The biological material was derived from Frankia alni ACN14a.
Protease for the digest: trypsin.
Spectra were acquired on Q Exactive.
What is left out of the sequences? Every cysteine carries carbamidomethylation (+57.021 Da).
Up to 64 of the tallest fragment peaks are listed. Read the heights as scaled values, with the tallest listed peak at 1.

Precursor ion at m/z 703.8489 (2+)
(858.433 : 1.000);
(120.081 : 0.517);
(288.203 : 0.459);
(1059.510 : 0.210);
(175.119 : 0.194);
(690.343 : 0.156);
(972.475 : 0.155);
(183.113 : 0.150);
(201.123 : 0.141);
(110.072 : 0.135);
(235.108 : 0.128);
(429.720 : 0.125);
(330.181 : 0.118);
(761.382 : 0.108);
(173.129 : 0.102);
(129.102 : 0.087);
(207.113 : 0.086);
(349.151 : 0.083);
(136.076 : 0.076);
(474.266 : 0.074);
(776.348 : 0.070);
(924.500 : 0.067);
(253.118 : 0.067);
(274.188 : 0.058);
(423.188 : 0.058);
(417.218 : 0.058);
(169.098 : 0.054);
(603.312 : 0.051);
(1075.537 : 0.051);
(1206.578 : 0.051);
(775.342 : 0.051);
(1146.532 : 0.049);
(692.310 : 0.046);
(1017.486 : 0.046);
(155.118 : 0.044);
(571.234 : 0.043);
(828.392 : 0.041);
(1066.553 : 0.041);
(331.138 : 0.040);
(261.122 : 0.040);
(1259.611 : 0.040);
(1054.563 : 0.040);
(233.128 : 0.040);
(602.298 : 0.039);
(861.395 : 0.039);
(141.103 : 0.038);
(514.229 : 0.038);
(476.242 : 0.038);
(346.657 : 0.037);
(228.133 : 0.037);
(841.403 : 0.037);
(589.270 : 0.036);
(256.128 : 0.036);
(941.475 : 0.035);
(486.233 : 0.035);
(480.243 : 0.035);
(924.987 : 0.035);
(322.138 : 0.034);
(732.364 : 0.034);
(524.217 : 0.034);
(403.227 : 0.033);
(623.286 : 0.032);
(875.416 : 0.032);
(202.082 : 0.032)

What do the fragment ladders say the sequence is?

Precursor neutral mass is 1405.683 Da (m/z 703.8489, charge state 2+).

From a start of water plus a proton (19.018), the y ions read from the C-terminal end:
y1 175.119: +156.101 = R
y2 288.203: +113.084 = L/I
y3 403.227: +115.024 = D
y4 474.266: +71.039 = A
y5 603.312: +129.046 = E
y6 690.343: +87.031 = S
y7 761.382: +71.039 = A
y8 858.433: +97.051 = P
y9 972.475: +114.042 = N
y10 1059.510: +87.035 = S
y11 1206.578: +147.068 = F
Taking the last y ion from MH+ leaves 200.11 = a gap (could be L/I + S, or T + V, in either order)

Putting the steps together: <200.11>FSNPASEADLR. This is not a full sequence. Mass does not tell L from I, so L stands for either.

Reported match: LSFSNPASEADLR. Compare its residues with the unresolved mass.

200.11 Da is LS, whose residues add up to 200.116.
Whole peptide: calculated 1405.684 Da, measured 1405.683.

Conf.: secure, 99%
Identified fragments: imm. F 120.08; internal PA-28 141.10; internal PA 169.10; a2 173.13; y1 175.12; b2-18 183.11; b2 201.12; internal SN 202.08; internal SF-28 207.11; internal SF 235.11; internal PAS 256.13; y2 288.20; internal SFS 322.14; b3-18 330.18; internal FSN 349.15; y3 403.23; b4-18 417.22; y8(2+) 429.72; y4 474.27; internal PASEAD 571.23; y5 603.31; y6 690.34; y7 761.38; y8-17 841.40; y8 858.43; y9 972.48; y10 1059.51; y11 1206.58